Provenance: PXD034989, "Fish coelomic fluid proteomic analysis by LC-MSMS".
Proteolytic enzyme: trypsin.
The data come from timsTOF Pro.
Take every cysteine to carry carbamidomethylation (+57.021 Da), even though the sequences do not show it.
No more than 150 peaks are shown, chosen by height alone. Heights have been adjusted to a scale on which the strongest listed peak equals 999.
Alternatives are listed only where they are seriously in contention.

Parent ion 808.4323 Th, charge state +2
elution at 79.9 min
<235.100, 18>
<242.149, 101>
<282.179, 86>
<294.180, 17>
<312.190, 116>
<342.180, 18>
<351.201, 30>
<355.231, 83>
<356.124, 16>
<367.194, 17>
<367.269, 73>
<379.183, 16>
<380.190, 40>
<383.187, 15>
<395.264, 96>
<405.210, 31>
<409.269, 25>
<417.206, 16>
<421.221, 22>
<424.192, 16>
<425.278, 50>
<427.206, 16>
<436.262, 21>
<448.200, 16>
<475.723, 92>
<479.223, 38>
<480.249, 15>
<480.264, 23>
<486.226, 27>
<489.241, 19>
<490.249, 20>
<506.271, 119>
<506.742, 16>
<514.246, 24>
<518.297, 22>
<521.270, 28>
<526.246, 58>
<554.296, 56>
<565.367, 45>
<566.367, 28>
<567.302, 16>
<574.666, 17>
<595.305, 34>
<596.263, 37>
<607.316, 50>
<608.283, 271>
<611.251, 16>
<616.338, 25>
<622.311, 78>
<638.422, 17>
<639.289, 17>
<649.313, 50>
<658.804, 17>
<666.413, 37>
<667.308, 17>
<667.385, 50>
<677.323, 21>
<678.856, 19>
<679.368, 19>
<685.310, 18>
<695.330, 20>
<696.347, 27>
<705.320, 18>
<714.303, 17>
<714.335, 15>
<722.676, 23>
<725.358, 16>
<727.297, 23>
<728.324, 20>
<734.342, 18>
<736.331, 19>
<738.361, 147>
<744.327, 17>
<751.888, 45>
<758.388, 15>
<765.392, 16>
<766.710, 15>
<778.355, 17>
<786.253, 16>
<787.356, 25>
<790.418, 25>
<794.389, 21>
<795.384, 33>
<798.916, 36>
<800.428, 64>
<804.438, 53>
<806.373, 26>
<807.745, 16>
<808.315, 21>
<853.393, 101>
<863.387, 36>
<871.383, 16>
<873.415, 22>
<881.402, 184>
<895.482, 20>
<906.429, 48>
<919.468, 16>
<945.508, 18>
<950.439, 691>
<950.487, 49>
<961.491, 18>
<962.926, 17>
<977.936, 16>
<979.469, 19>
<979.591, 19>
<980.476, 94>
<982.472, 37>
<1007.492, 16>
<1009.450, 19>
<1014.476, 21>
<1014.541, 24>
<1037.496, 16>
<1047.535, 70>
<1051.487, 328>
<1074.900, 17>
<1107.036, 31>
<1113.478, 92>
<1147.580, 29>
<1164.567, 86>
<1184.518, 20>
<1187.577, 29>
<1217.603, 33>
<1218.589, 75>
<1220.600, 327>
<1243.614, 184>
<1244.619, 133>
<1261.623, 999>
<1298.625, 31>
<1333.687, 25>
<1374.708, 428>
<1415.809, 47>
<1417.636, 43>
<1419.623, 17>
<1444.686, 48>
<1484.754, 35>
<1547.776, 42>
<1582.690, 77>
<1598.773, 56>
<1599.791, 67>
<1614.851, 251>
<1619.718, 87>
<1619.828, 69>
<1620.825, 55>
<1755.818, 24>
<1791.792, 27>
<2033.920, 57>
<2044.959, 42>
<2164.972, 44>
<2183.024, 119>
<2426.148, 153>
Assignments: y(4) (506.271) | y(5) (607.316) | y(6) (738.361) | y(7) (853.393) | y(8) (950.439) | y(8) 2+ (475.723) | y(9) (1051.487) | y(9) 2+ (526.246) | y(10) (1164.567) | y(11) (1261.623) | y(12) (1374.708) | y(13) 2+ (751.888) | b(2) (242.149) | b(3) (355.231) | b(5) (565.367) | b(6) (666.413) | y(4)-NH3 (489.241) | y(11)-H2O (1243.614) | y(11)-H2O 2+ (622.311) | y(12)-H2O 2+ (678.856) | y(13)-H2O (1484.754) | a(6) (638.422) | int. PIT-H2O (294.180) | int. PIT (312.190) | int. LPIT (425.278) | b(5) iso1 (566.367) | y(11)-H2O iso1 (1244.619)
Candidate peptides:
1. IQLPITPDMTPSFR (almost certain)
Modifications: none; Molecular formula: C73H118N18O21S; Explained intensity: 45%; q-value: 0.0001; Order taken from the database: P11-R14
Probable second peptide in the scan: ELHSEVDAVFSYENHLYMIK, charge 3, m/z 808.72; its peaks: b(3) (380.190) | y(4) (554.296) | b(5) (596.263) | y(5) (667.385) | b(6) (695.330) | y(6) (804.438) | b(8) (881.402) | y(11) (1444.686) | b(17) (2033.920) | y(17) (2044.959) | b(18) (2164.972)